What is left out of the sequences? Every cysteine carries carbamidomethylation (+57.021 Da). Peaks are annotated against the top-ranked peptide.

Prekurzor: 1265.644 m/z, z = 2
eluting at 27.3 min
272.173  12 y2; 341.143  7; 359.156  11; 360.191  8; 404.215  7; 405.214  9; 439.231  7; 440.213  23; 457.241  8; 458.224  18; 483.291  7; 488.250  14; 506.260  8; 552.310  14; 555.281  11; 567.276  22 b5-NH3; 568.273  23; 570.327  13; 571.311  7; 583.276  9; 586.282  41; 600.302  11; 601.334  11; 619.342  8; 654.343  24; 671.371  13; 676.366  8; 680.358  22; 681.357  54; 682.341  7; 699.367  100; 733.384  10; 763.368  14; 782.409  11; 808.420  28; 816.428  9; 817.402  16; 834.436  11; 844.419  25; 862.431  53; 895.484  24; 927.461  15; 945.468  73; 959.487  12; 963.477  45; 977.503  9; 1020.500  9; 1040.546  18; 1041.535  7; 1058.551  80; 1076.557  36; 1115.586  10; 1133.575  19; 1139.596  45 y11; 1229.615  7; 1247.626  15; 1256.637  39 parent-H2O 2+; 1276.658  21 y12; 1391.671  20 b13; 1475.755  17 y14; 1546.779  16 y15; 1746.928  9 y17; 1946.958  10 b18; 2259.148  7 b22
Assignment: ENLQVEASLAAQHPGQSWGAAIPR
Certainty: high
PTMs: none | Formula: C110H172N34O35 | Matched intensity: 17% | Cleavages seen: 7 of 23 | Taxon: Myxococcus xanthus | Measured neutral mass: 2529.273 Da | Order taken from the database: E1-A7, S8-L9, A11-Q12, P14-W18, G19-I22, P23-R24

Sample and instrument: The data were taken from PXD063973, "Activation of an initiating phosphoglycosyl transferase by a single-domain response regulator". The material is from Myxococcus xanthus DK 1622. Sample conditions: strain: DK1622 background; material: cells. Proteins were subjected to digestion with trypsin. Mass spectrometer: Orbitrap Exploris 480. Fragmentation method: HCD.